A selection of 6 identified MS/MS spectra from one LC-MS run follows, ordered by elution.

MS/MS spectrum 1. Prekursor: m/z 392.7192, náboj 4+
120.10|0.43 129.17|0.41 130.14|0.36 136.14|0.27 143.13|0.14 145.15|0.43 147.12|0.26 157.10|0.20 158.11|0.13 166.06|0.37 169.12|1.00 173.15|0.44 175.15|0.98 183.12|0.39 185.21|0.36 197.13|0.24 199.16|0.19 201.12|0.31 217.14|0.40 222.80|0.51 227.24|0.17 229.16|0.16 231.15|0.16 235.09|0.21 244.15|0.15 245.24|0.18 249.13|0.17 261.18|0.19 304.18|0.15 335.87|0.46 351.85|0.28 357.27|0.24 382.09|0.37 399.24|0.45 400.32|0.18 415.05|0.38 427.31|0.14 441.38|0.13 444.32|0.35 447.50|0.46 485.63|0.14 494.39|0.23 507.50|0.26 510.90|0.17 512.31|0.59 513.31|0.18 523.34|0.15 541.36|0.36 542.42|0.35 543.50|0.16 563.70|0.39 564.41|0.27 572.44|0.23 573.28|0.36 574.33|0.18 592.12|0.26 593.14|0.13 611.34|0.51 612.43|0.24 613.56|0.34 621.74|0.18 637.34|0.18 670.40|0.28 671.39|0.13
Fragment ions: 175.15 y1, 444.32 y3, 573.28 y4, 351.85 y5^2+, 572.44 y9^2+, 382.09 y9^3+, 415.05 y10^3+, 670.40 y11^2+, 447.50 y11^3+, 229.16 b2, 427.31 y3-17, 201.12 a2, 574.33 y4 13C
Peptide call: LDPVIGRDEEIRR
Est. probability: 99%
Could also be: n/a
Molecular formula: C66H114N22O22
Bonds covered: 7 of 12
Protein match: Chaperone protein ClpB (clpB, P63285)

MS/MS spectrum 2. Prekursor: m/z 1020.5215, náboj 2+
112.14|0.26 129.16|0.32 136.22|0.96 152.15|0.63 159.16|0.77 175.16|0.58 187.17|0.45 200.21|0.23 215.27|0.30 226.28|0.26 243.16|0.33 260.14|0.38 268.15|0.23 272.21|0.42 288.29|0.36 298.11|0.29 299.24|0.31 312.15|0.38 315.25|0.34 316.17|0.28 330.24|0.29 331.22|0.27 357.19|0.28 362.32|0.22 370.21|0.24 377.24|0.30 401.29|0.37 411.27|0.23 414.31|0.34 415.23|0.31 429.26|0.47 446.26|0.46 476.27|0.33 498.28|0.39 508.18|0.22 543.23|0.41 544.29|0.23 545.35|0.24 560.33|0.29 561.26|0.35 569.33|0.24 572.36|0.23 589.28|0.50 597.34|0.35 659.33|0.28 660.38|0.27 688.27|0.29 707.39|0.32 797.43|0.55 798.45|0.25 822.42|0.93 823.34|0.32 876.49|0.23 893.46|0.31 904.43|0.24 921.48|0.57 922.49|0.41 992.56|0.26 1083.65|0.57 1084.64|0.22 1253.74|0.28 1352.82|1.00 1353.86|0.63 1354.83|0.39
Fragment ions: 175.16 y1, 288.29 y2, 401.29 y3, 1352.82 y11, 129.16 b2, 429.26 b4, 589.28 b5, 688.27 b6, 112.14 b2-17, 411.27 b4-18, 561.26 a5, 136.22 imm Y, 1353.86 y11 13C
Peptide call: AGYHC(cam)VPQEEINQILLR
Est. probability: 90%
Could also be: n/a
Molecular formula: C89H142N26O27S
Bonds covered: 7 of 16
Protein match: Siroheme synthase (cysG, P0AEA9)

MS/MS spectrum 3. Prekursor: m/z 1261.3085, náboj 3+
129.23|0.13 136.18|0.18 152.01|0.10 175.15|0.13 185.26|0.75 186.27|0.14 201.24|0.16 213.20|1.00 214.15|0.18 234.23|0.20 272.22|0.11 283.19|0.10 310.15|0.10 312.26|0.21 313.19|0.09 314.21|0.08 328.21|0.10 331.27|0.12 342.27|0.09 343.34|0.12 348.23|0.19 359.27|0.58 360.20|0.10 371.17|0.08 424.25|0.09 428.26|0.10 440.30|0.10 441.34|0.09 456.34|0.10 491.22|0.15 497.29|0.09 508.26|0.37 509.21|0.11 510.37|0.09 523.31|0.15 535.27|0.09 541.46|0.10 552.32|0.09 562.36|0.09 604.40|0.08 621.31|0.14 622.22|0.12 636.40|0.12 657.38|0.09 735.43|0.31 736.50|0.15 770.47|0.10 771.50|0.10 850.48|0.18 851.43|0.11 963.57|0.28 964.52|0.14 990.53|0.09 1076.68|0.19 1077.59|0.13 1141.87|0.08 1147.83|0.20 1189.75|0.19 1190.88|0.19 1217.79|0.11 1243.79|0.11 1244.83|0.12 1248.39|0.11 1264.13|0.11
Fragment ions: 234.23 y2, 348.23 y3, 508.26 y4, 621.31 y5, 735.43 y6, 850.48 y7, 963.57 y8, 1076.68 y9, 1189.75 y10, 213.20 b2, 312.26 b3, 331.27 y3-17, 491.22 y4-17, 185.26 a2, 136.18 imm Y, 509.21 y4 13C, 736.50 y6 13C, 851.43 y7 13C, 964.52 y8 13C, 1077.59 y9 13C
Peptide call: VLVTGGSGYIGSHTC(cam)VQLLQNGHDVIILDNLC(cam)NSK
Est. probability: 90%
Could also be: n/a
Molecular formula: C162H265N47O53S2
Bonds covered: 11 of 34
Protein match: UDP-glucose 4-epimerase (galE, P09147)

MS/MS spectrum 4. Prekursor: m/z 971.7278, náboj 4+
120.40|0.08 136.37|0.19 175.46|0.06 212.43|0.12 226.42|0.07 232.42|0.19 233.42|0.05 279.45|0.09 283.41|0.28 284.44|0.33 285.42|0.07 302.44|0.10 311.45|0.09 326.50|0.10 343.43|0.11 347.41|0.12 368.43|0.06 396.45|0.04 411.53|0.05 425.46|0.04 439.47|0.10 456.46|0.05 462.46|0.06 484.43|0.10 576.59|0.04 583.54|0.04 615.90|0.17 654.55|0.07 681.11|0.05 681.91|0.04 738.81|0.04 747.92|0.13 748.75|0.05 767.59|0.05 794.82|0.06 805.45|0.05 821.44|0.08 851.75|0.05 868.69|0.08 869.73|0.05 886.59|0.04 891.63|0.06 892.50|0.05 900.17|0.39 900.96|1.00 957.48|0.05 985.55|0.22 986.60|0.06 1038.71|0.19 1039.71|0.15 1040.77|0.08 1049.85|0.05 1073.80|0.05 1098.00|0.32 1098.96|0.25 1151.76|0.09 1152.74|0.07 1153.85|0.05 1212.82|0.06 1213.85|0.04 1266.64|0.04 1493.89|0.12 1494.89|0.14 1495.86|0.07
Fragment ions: 681.11 y12^2+, 851.75 y15^2+, 900.17 y16^2+, 1098.00 y20^2+, 886.59 b8, 767.59 y7-18, 311.45 b5^2+ or b2
Peptide call: YFNPVGAHPSGDM(ox)GEDPQGIPNNLMPYIAQVAVGRR
Est. probability: 90%
Could also be: n/a
Molecular formula: C170H259N49O52S2
Bonds covered: 5 of 35
Protein match: UDP-glucose 4-epimerase (galE, P09147)

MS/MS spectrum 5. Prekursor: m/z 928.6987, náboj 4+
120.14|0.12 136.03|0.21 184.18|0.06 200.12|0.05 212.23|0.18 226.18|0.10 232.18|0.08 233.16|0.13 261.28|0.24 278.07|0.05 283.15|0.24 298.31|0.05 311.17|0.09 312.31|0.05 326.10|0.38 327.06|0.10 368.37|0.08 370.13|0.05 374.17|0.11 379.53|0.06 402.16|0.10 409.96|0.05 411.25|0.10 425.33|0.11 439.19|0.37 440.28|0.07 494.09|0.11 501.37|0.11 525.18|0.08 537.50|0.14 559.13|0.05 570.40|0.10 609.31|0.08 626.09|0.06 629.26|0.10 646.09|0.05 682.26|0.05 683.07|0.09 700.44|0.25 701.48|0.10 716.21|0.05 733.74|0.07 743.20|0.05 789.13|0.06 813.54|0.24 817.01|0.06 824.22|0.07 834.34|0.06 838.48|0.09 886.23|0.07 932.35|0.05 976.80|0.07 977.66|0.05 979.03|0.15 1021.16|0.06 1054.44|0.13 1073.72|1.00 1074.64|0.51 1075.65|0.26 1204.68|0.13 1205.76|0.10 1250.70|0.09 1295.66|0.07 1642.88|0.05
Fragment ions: 232.18 y2, 402.16 y4, 501.37 y5, 700.44 y7, 813.54 y8, 976.80 y9, 1073.72 y10, 537.50 y10^2+, 1204.68 y11, 1642.88 y15, 311.17 b2, 425.33 b3, 979.03 b19^2+, 283.15 a2, 120.14 imm F, 136.03 imm Y, 701.48 y7 13C, 1074.64 y10 13C, 1205.76 y11 13C
Peptide call: YFNPVGAHPSGDMGEDPQGIPNNLMPYIAQVAVGR
Est. probability: 90%
Could also be: n/a
Molecular formula: C164H247N45O50S2
Bonds covered: 12 of 34
Protein match: UDP-glucose 4-epimerase (galE, P09147)

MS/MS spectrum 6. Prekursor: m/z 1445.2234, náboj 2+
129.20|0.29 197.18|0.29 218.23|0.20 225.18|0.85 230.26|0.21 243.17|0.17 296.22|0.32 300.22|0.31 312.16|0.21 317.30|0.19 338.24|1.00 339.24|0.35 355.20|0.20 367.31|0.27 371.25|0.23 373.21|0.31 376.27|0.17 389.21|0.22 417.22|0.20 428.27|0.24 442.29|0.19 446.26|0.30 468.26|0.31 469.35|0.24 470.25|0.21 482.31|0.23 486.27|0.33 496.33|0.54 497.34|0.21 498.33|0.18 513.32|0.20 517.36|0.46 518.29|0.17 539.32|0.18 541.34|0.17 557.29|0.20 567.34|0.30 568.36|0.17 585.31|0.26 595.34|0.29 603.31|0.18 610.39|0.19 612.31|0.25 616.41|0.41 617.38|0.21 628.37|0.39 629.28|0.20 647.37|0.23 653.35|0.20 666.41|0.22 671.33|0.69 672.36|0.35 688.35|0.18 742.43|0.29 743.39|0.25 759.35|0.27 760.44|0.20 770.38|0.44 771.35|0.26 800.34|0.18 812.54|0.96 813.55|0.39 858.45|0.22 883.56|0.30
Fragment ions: 218.23 y2, 317.30 y3, 446.26 y4, 517.36 y5, 616.41 y6, 812.54 y8, 883.56 y9, 442.29 b5, 513.32 b6, 628.37 b7, 759.35 b8, 858.45 b9, 428.27 y4-18, 367.31 b4-18, 610.39 b7-18, 518.29 y5 13C, 617.38 y6 13C, 629.28 b7 13C, 813.55 y8 13C
Peptide call: AALEGADMVFIAAGMGGGTGTGAAPVVAEVAK
Est. probability: 90%
Could also be: n/a
Molecular formula: C125H205N33O41S2
Bonds covered: 12 of 31
Protein match: Cell division protein FtsZ (ftsZ, P0A9A8)

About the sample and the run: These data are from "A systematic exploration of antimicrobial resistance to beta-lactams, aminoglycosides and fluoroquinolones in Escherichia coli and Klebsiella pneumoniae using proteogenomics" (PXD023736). The material is from Escherichia coli. Experimental condition: material: cell pellet; medium: Mueller-Hinton II broth; time: overnight culture. The digestion used trypsin. MS instrument: Orbitrap Fusion Lumos | fragmentation: HCD. Low-resolution MS/MS; allow 0.5 m/z on fragment masses.